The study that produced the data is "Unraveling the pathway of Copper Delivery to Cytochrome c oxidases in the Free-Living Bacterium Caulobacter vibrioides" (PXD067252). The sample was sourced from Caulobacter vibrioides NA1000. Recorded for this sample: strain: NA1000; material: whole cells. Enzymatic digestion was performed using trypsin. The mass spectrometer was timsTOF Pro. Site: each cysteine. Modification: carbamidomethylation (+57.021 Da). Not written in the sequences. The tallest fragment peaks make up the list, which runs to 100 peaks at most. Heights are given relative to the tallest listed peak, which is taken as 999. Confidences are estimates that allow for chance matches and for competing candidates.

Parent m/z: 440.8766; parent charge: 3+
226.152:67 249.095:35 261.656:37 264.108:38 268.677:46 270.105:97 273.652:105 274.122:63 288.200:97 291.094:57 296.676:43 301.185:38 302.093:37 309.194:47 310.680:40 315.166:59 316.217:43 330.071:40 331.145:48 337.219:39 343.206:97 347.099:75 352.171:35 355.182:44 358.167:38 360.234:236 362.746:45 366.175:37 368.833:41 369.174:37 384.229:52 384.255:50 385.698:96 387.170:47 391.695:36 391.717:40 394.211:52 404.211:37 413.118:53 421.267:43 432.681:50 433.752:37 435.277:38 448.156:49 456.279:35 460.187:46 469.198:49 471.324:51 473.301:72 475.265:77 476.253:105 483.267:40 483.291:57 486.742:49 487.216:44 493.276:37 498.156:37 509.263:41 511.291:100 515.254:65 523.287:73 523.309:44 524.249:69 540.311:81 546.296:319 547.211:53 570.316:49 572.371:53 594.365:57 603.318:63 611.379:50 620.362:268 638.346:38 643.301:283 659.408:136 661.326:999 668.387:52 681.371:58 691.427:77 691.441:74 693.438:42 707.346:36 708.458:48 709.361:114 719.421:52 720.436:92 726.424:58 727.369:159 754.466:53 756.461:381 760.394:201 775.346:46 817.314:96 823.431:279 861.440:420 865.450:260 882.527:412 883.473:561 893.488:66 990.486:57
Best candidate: LCGETVDADGKR [0.99]
Modifications: only the fixed ones | Elemental formula: C52H89N17O21S | Matched intensity: 30% | Backbone bonds with an ion: 8 of 11 | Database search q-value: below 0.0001 | Source protein: Probable glycine dehydrogenase (decarboxylating) subunit 1 (gcvPA, B8H4V4) | Protein's organism: Caulobacter vibrioides | Precursor neutral mass: 1319.608 Da | Order taken from the database: L1-C2, G10-R12
Fragment assignments:
360.234  y3
475.265  y4
546.296  y5
273.652  y5(2+)
661.326  y6
760.394  y7
861.440  y8
990.486  y9
524.249  y10(2+)
274.122  b2
331.145  b3
460.187  b4
343.206  y3-17
486.742  y9-18(2+)
515.254  y10-18(2+)
347.099  CGE internal